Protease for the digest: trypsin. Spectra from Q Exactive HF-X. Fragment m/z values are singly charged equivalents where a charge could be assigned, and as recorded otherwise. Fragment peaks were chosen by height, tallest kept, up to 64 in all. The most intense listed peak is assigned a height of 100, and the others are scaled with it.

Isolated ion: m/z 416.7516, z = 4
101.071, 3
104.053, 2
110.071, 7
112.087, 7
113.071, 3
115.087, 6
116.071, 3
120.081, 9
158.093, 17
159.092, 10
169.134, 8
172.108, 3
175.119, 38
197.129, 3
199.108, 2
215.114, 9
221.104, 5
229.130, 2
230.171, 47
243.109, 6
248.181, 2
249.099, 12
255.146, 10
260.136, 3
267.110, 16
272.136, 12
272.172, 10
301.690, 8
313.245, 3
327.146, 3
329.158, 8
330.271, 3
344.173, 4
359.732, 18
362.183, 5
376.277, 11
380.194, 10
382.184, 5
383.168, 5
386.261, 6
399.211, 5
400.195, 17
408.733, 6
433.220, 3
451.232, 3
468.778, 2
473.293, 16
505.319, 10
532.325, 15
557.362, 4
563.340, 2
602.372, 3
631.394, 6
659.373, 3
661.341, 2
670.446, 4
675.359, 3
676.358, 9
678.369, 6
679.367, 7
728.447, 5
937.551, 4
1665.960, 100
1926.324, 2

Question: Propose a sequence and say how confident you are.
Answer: EHLAQK[+229.1629]PVFLPR
ID confidence: 99%
Close rivals: none

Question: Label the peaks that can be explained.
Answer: 230.17 (whole tag) | 175.12 (y1) | 158.09 (y1-NH3) | 267.11 (b2) | 532.33 (y4) | 249.10 (b2-H2O) | 272.17 (y2) | 380.19 (b3) | 255.15 (y2-NH3) | 120.08 (immonium F) | 112.09 (immonium R-NH3) | 110.07 (immonium H) | 631.39 (y5) | 362.18 (b3-H2O) | 728.45 (y6) | 557.36 (internal AQK[+229.1629]) | 670.45 (internal LAQK[+229.1629]) | 451.23 (b4) | 101.07 (immonium Q) | 433.22 (b4-H2O) | 468.78 (b6++)

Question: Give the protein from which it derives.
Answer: Paired amphipathic helix protein Sin3a (SIN3A, Q96ST3), residues 1117 to 1128.

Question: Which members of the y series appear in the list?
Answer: y1, y2, y4, y5 and y6.

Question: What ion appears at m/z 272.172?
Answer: Assignment for m/z 272.172: y2, i.e. the last 2 residues (PR), charge 1+.